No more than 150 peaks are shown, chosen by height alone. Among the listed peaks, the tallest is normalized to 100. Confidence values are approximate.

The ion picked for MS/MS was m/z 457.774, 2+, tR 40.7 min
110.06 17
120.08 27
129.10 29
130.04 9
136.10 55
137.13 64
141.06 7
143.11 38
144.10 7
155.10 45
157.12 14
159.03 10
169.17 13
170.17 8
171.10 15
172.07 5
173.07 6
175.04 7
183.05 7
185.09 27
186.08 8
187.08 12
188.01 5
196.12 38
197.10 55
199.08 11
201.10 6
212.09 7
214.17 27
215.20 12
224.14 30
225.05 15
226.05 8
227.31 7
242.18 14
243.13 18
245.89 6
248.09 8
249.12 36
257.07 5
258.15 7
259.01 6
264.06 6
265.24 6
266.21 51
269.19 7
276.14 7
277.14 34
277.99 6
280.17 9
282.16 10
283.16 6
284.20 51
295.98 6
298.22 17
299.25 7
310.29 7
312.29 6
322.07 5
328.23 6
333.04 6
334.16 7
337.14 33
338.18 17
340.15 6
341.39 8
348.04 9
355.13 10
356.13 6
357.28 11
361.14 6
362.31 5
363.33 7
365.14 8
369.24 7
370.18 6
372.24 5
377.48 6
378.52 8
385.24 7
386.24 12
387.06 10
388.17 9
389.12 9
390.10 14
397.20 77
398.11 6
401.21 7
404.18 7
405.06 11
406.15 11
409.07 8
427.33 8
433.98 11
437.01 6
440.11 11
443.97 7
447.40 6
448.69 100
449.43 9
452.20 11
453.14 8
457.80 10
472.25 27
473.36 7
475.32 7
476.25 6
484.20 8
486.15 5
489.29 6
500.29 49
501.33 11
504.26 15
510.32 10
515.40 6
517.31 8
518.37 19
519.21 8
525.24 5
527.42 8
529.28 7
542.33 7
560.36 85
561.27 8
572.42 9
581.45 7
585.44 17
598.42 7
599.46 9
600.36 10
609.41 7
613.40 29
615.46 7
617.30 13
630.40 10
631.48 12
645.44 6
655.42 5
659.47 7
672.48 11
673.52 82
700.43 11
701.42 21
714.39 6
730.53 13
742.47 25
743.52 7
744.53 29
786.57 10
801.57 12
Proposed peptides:
  QLLYLEK(+8) - secure
PTMs: a heavy SILAC label on K7
Fragment assignments: 136.10 is imm Y | 137.13 is y1-H2O | 155.10 is y1 | 214.17 is a2 | 224.14 is b2-H2O | 242.18 is b2 | 284.20 is y2 | 337.14 is y5²⁺ or b3-H2O | 355.13 is b3 | 397.20 is y3 | 398.11 is y3 M+1 | 448.69 is prec-H2O²⁺ | 500.29 is b4-H2O | 518.37 is b4 | 519.21 is b4 M+1 | 542.33 is y4-H2O | 560.36 is y4 | 561.27 is y4 M+1 | 613.40 is b5-H2O | 631.48 is b5 | 655.42 is y5-H2O | 673.52 is y5 | 742.47 is b6-H2O | 786.57 is y6

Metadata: This sample is of Homo sapiens origin. Sample details: strain: HEK293 Flp-In T-REx; material: whole cell lysate; medium: SILAC DMEM high glucose with 10% dialyzed FBS; time: 72 h after siRNA transfection; silac mix: TRABD siRNA versus non-targeting siRNA. Proteolysis: trypsin. Measured on Orbitrap Ascend (HCD). MS2 resolution: low (0.5 m/z tolerance).